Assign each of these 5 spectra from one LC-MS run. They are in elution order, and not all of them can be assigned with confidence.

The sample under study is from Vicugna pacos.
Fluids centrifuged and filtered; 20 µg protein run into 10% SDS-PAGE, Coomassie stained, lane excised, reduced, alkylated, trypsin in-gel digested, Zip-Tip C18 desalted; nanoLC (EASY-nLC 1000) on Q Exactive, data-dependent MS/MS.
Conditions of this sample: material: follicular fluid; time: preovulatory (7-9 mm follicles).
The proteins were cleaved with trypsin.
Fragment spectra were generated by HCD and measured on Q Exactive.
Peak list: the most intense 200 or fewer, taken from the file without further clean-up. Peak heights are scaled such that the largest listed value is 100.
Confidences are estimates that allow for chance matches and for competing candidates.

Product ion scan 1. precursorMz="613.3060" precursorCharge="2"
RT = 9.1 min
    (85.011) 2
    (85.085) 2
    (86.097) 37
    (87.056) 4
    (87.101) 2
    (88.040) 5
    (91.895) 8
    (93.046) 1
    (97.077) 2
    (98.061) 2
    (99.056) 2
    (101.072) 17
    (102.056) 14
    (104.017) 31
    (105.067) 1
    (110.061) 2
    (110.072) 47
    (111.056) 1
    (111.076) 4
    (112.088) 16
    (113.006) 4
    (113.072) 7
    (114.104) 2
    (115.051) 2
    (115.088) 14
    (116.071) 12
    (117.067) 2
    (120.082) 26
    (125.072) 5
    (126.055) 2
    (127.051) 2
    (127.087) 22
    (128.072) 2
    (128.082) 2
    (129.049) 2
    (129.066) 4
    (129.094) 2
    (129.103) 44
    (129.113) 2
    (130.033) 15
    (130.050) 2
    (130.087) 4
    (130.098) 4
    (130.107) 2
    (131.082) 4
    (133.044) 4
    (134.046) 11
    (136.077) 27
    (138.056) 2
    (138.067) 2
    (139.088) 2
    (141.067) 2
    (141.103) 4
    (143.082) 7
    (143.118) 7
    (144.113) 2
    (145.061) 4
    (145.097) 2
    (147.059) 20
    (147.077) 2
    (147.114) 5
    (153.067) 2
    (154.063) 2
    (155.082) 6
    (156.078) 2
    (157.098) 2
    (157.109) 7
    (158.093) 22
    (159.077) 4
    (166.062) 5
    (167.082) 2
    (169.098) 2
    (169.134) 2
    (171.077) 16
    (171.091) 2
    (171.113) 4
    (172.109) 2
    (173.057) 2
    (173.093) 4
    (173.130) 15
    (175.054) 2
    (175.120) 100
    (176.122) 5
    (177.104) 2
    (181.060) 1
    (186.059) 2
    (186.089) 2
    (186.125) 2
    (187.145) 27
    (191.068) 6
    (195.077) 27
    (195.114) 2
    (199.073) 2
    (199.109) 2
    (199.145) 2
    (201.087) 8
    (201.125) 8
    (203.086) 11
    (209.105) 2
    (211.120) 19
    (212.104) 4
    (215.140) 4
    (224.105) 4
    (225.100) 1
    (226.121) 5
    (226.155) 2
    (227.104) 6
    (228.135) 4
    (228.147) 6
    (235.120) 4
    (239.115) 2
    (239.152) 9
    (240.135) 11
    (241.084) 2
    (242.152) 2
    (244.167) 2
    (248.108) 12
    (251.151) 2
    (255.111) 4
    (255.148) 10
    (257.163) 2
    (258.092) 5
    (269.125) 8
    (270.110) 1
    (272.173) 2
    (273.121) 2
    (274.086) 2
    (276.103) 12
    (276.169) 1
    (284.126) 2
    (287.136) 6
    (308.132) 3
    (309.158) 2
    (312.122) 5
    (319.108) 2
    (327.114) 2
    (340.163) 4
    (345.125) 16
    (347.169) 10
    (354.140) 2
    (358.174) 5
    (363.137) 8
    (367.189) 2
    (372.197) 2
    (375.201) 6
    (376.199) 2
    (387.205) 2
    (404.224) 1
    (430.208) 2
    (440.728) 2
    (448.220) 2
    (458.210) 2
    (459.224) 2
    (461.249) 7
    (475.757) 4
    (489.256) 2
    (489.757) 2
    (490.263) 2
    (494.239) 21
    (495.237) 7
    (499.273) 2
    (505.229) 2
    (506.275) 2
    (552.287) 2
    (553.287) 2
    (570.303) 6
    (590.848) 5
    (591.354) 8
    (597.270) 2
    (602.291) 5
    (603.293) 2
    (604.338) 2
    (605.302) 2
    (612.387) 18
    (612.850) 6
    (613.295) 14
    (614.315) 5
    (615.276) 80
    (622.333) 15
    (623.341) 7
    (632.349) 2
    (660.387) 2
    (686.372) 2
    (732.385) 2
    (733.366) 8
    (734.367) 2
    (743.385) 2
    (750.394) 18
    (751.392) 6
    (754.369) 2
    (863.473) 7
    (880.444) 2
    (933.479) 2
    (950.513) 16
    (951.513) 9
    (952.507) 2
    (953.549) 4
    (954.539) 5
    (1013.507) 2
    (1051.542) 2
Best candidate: C(+71.04)TSIQKFGDR
Probability: 70%
Ions assigned: 86.10 imm. L/I, 87.10 imm. L/I+i, 88.04 imm. D, 101.07 imm. Q, 112.09 imm. R-NH3, 120.08 imm. F, 129.11 imm. R, 147.06 a1, 157.11 y1-H2O, 158.09 y1-NH3, 175.12 y1, 176.12 y1+i, 248.11 a2, 258.09 b2-H2O, 273.12 y2-NH3, 276.10 b2, 345.13 b3-H2O, 347.17 y3, 358.17 b6-NH3^2, 363.14 b3, 367.19 y6-NH3^2, 448.22 internal KFGD, 458.21 b4-H2O, 475.76 y8^2, 494.24 y4, 605.30 y5-NH3, 622.33 y5, 623.34 y5+i, 732.39 b6, 733.37 y6-NH3, 734.37 y6-NH3+i, 750.39 y6, 751.39 y6+i, 863.47 y7, 933.48 y8-NH3, 950.51 y8, 951.51 y8+i

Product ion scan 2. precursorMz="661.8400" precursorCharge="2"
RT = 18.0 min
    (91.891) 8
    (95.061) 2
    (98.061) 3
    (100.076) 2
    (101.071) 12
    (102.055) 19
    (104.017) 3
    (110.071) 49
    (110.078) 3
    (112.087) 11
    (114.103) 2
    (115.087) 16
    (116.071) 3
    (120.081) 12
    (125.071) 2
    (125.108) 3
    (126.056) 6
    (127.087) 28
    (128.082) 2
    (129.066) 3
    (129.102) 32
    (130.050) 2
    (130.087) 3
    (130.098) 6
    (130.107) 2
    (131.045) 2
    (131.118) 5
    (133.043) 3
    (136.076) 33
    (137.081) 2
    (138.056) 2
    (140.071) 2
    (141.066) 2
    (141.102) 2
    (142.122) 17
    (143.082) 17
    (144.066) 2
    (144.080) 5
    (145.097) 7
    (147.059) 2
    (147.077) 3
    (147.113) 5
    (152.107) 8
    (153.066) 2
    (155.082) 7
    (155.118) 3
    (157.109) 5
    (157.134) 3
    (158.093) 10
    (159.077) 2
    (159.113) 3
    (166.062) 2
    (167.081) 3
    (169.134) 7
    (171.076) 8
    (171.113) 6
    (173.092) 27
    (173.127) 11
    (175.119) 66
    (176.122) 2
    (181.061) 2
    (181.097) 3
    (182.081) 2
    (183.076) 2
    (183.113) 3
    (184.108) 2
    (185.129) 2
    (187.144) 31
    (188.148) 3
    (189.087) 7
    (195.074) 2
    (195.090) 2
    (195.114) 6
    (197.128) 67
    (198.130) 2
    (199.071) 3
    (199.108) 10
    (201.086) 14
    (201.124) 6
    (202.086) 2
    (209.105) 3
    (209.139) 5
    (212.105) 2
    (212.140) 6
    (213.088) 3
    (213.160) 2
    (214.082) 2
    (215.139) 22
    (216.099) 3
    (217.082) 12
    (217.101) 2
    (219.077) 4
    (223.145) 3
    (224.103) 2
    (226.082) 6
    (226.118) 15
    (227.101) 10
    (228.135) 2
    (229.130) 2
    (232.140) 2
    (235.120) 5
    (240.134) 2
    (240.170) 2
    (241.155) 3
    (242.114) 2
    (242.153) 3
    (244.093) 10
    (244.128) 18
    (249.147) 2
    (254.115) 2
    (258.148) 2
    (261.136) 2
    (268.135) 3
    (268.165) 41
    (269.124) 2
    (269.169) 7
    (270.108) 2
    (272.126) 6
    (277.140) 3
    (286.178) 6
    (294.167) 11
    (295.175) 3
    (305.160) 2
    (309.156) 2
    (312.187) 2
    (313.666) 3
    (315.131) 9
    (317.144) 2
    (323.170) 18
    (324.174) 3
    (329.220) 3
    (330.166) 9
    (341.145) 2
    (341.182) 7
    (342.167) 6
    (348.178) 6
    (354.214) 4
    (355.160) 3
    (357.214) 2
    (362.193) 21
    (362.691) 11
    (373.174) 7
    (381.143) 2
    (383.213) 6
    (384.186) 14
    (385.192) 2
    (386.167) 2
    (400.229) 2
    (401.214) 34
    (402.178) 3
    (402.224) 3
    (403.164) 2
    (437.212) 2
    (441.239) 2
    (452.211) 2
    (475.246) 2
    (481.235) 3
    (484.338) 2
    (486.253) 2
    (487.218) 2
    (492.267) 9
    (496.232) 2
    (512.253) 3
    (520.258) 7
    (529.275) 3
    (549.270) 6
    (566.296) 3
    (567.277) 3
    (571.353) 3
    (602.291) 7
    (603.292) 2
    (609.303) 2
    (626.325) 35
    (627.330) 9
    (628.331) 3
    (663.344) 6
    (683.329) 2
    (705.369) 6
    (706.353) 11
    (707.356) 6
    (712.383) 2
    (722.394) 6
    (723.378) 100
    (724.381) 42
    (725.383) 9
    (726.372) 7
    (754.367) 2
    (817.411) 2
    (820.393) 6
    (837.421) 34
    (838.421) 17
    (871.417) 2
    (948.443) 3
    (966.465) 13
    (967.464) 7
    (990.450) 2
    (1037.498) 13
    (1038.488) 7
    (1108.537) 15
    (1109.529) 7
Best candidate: LTAAENPPQPQ(+0.98)R
Probability: 98%
Ions assigned: 101.07 imm. Q, 102.06 imm. E, 112.09 imm. R-NH3, 115.09 internal AA-CO, 143.08 internal AA, 145.10 internal TA-CO, 155.08 internal TA-H2O, 157.11 y1-H2O, 158.09 y1-NH3, 173.09 internal TA, 175.12 y1, 176.12 y1+i, 183.08 internal AE-H2O, 184.11 internal NP-CO, 187.14 a2, 188.15 a2+i, 195.11 internal PP, 197.13 b2-H2O, 198.13 b2-H2O+i, 199.11 internal PQ(+0.98)-CO, 201.09 internal AE, 212.11 internal NP, 215.14 b2, 216.10 internal EN-CO, 226.08 internal EN-H2O, 226.12 internal PQ, 227.10 internal PQ(+0.98), 244.09 internal EN, 244.13 internal TAA, 254.12 internal AAE-H2O, 268.17 b3-H2O, 269.17 b3-H2O+i, 272.13 internal AAE, 286.18 b3, 309.16 internal NPP, 315.13 internal AEN, 323.17 internal PPQ, 324.17 internal PPQ+i, 329.22 a4, 341.15 internal ENP, 355.16 internal QPQ(+0.98), 357.21 b4, 362.19 y6^2, 362.69 y6^2+i, 373.17 internal TAAE, 384.19 y3-NH3, 385.19 y3-NH3+i, 386.17 internal AAEN, 401.21 y3, 437.21 internal NPPQ, 452.21 internal PQPQ(+0.98), 486.25 b5, 529.28 y4, 549.27 internal PPQPQ(+0.98), 609.30 y5-NH3, 626.33 y5, 627.33 y5+i, 628.33 y5+2i, 706.35 y6-NH3, 707.36 y6-NH3+i, 723.38 y6, 724.38 y6+i, 725.38 y6+2i, 820.39 y7-NH3, 837.42 y7, 838.42 y7+i, 966.47 y8, 967.46 y8+i, 1037.50 y9, 1108.54 y10

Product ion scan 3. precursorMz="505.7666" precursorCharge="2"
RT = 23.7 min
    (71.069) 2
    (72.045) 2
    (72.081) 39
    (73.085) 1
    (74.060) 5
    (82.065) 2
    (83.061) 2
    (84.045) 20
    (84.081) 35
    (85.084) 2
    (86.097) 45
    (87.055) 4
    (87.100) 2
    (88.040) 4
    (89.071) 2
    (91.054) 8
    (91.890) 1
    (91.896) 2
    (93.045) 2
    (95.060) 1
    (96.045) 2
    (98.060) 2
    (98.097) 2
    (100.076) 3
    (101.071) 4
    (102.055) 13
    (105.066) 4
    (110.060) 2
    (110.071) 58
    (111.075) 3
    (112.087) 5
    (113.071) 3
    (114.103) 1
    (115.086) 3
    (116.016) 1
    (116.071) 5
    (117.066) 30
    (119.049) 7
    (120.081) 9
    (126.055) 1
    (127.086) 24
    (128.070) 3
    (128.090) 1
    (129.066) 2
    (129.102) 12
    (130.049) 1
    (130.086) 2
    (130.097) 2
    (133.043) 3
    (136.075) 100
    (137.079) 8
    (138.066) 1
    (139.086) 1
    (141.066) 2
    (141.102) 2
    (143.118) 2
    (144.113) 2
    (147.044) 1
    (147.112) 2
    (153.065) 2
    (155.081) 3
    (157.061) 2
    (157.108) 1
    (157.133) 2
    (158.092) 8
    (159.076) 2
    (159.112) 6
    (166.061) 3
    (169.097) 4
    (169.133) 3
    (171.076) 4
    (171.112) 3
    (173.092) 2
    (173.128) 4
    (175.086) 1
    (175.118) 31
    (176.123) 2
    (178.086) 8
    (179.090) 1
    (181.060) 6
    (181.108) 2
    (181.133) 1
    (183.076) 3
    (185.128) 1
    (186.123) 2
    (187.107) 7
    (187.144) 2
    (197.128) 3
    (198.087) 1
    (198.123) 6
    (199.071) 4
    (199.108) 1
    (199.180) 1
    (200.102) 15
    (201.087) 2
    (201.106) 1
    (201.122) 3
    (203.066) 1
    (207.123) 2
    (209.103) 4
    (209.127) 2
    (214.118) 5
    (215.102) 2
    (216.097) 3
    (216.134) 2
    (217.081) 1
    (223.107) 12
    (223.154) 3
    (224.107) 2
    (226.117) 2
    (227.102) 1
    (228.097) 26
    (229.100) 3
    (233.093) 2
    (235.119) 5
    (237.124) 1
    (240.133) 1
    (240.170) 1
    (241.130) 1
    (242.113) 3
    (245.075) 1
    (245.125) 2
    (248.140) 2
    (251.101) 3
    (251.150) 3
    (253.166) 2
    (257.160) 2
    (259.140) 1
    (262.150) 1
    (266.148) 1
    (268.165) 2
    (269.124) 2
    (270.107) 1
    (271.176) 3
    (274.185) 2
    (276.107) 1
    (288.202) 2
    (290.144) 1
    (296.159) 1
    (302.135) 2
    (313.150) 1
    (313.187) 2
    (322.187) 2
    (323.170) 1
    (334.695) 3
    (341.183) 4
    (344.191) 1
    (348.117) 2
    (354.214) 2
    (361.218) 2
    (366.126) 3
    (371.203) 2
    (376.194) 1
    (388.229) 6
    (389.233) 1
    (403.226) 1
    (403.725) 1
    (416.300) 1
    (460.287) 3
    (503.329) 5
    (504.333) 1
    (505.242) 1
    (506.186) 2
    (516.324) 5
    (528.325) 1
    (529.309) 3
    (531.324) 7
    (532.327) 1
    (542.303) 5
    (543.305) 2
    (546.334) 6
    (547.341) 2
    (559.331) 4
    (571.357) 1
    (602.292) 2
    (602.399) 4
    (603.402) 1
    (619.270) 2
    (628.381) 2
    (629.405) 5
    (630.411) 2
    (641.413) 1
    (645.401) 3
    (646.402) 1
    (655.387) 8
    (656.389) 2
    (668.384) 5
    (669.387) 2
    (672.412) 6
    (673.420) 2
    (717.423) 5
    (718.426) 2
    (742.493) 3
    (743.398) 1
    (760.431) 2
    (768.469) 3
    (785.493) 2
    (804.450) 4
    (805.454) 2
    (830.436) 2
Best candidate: YSDVSK(+43.01)LR
Probability: 50%
Ions assigned: 72.08 imm. V, 73.09 imm. V+i, 86.10 imm. L/I, 87.10 imm. L/I+i, 88.04 imm. D, 112.09 imm. R-NH3, 136.08 imm. Y, 137.08 imm. Y+i, 157.11 y1-H2O, 158.09 y1-NH3, 175.12 y1, 176.12 y1+i, 223.11 a2, 233.09 b2-H2O, 251.10 b2, 271.18 y2-NH3, 288.20 y2, 302.14 internal SDV, 348.12 b3-H2O, 366.13 b3, 528.33 y4-H2O, 529.31 y4-NH3, 546.33 y4, 547.34 y4+i, 628.38 y5-NH3, 645.40 y5, 646.40 y5+i, 743.40 y6-NH3, 760.43 y6, 830.44 y7-NH3

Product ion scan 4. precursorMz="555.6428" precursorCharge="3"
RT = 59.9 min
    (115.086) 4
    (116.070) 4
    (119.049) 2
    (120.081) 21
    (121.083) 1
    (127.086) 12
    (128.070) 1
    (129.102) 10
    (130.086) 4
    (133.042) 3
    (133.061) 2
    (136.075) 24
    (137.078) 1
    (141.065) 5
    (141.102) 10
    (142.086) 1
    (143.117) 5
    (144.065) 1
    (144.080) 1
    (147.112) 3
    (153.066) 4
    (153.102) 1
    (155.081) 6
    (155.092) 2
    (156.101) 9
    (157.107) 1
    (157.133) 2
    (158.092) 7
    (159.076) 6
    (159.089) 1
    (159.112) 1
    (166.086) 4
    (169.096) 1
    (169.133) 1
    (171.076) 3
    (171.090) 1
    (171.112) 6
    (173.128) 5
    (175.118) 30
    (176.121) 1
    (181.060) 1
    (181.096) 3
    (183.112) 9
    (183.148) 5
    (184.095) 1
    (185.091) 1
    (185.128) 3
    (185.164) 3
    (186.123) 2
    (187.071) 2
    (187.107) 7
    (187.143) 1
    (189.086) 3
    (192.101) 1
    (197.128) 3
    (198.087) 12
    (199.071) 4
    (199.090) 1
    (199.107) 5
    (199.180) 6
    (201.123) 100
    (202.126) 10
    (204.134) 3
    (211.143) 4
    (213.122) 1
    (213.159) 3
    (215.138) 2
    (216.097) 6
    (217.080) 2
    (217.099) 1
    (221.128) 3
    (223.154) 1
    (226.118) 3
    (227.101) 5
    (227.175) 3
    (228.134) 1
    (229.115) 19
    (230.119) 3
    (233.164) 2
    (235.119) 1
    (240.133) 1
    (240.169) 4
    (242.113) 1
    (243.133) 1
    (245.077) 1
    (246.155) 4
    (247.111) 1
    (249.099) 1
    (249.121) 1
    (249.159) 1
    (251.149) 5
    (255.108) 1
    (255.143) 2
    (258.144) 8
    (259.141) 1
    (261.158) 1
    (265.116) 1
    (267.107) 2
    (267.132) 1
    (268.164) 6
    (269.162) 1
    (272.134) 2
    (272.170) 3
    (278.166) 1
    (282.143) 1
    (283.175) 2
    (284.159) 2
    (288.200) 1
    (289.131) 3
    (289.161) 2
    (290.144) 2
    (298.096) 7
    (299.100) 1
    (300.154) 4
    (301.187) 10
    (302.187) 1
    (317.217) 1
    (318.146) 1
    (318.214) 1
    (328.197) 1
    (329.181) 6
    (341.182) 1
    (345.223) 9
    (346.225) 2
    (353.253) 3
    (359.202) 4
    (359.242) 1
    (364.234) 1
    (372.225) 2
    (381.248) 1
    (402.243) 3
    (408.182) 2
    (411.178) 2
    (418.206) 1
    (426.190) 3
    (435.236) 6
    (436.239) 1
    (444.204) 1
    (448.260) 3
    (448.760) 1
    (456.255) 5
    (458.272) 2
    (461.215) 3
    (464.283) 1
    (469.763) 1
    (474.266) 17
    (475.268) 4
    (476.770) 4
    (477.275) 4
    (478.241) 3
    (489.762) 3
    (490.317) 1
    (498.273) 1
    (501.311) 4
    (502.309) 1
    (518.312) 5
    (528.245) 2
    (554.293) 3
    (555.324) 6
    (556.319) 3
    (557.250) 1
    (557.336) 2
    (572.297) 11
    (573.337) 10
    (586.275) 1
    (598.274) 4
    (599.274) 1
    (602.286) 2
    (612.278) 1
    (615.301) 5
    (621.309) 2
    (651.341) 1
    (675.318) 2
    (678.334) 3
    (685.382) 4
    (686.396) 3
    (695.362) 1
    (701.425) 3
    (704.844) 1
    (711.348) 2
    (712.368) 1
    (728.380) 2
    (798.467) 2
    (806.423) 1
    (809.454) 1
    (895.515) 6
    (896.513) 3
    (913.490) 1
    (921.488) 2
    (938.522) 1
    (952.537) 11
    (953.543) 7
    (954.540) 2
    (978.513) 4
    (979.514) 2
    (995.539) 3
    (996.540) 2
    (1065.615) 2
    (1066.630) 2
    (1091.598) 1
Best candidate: no confident match

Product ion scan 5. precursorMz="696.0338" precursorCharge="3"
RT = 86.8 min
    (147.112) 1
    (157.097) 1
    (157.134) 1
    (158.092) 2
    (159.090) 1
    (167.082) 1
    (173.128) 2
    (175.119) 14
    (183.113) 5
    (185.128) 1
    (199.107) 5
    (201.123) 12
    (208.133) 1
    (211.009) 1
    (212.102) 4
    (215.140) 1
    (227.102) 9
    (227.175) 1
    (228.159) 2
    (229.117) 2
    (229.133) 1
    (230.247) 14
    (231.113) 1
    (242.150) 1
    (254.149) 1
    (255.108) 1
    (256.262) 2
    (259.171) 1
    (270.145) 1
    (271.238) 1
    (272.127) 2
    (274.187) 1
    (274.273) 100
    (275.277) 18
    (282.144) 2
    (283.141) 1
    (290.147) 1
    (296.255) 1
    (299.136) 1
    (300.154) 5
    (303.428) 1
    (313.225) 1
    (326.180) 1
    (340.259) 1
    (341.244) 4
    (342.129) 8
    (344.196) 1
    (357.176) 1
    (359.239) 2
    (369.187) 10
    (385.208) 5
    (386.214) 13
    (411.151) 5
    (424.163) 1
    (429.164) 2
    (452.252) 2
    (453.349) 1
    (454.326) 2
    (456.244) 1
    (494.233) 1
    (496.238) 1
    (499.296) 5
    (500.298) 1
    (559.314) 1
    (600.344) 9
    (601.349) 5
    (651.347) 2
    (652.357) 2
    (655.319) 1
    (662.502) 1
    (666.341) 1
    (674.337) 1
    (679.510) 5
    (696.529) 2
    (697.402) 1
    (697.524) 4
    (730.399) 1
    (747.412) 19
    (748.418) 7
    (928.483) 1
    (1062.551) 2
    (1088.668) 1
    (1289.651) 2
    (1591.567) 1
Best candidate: EVALGVDIPEDSIFTLPNR selected as M+1
Probability: 90%
Ions assigned: 158.09 y1-NH3, 175.12 y1, 201.12 a2, 229.12 b2, 242.15 internal ALG, 282.14 b3-H2O, 300.15 b3, 342.13 internal PED, 369.19 y3-NH3, 385.21 internal LGVD, 386.21 y3, 452.25 b5-H2O, 499.30 y4, 500.30 y4+i, 600.34 y5, 601.35 y5+i, 666.34 b7-H2O, 747.41 y6, 748.42 y6+i, 1062.55 y9